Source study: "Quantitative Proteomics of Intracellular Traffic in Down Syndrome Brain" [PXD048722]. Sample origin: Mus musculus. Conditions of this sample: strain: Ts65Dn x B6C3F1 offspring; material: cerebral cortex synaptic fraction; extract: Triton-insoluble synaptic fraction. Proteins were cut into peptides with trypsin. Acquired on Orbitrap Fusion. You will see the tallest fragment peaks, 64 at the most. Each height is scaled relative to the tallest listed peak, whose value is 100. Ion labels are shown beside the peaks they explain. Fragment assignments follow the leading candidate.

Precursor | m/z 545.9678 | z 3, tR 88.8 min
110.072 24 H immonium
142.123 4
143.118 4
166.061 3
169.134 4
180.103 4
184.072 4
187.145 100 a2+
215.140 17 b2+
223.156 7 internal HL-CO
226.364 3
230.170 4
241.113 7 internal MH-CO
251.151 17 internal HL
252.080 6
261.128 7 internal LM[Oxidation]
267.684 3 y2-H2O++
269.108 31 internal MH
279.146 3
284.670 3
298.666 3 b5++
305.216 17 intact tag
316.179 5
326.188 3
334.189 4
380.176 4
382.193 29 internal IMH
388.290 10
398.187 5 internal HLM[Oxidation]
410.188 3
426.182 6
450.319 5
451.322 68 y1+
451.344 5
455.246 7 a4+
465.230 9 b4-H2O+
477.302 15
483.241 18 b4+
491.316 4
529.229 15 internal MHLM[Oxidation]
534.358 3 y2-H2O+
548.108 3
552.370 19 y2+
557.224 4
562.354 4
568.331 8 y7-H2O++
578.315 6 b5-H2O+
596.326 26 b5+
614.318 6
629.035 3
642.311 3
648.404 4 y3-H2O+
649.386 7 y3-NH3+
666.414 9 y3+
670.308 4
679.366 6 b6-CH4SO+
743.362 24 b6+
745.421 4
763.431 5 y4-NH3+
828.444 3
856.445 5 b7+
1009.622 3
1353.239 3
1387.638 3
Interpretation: TIMHLM[Oxidation]INNTK[TMTpro] (confidence 0.99)
Mods: oxidation on M6 and a TMTpro tag on K11; Calculated monoisotopic mass: 1634.8809 Da; Matched intensity: 77%; Bond coverage: 8 of 10; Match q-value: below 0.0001